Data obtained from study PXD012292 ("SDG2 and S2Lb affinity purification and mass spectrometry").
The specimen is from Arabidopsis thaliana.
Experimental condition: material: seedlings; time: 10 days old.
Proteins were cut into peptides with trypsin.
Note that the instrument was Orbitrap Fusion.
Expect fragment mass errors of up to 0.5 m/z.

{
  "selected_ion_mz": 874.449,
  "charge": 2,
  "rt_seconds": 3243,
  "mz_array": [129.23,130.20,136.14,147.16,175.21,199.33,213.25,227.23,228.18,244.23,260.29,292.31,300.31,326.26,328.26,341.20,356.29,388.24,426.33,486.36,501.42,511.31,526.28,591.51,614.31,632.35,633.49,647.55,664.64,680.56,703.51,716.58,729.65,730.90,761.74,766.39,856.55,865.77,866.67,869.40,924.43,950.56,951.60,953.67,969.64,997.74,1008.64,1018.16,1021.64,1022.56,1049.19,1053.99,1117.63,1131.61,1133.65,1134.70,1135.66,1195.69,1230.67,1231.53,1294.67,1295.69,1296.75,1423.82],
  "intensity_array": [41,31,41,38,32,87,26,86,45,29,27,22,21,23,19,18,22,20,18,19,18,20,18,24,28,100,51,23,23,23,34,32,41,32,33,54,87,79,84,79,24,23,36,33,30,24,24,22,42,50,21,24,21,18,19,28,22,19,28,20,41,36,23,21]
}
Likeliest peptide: IIVQC(cam)LNQM(ox)PSGMIK (prob. 98%)
PTMs: carbamidomethylation on C5 and oxidation on M9
Elemental formula: C74H130N20O22S3
Share of listed intensity explained: 40%
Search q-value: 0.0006
Neutral mass: 1746.883 Da
Assigned peaks:
129.23 y1-18
147.16 y1
199.33 a2
227.23 b2
260.29 y2
326.26 b3
426.33 a4
511.31 y9^2+
614.31 b5
632.35 y6
633.49 y6 M+1
761.74 y13^2+
865.77 prec-18^2+
969.64 b8
1021.64 y9
1117.63 y10-17
1134.70 y10
1135.66 y10 M+1
1195.69 b10-18
1294.67 y11
1295.69 y11 M+1